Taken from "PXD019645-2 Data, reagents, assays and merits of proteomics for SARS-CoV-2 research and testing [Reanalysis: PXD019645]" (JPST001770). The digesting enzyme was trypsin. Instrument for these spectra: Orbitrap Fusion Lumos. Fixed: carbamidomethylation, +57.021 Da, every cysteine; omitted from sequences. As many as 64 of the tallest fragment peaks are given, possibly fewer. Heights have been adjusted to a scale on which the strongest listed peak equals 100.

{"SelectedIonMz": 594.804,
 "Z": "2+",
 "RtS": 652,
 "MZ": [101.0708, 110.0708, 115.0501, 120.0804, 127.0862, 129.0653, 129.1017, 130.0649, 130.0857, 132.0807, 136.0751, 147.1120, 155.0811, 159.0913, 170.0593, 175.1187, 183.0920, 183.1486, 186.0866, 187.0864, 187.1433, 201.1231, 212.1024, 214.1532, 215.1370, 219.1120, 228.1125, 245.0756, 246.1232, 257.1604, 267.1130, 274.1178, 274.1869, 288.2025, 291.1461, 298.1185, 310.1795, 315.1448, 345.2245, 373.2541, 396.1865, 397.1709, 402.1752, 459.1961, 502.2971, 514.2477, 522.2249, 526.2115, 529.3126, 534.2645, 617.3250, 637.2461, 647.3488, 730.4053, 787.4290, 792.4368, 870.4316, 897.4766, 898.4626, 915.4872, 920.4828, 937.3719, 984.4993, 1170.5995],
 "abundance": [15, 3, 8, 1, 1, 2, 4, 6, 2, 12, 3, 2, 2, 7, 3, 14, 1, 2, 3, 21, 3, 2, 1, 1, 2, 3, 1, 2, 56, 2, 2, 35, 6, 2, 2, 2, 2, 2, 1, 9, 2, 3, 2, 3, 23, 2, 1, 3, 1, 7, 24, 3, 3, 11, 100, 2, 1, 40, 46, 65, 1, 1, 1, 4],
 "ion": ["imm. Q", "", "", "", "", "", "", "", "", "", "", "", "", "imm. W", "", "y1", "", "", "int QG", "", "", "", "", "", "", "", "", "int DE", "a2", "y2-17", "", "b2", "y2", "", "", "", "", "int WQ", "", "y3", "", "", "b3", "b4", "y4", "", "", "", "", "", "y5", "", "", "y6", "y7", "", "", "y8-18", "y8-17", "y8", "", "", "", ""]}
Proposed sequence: SWQGLDEVVR
ID confidence: 99%
Formula: C52H81N15O17
Backbone bonds with an ion: 8 of 9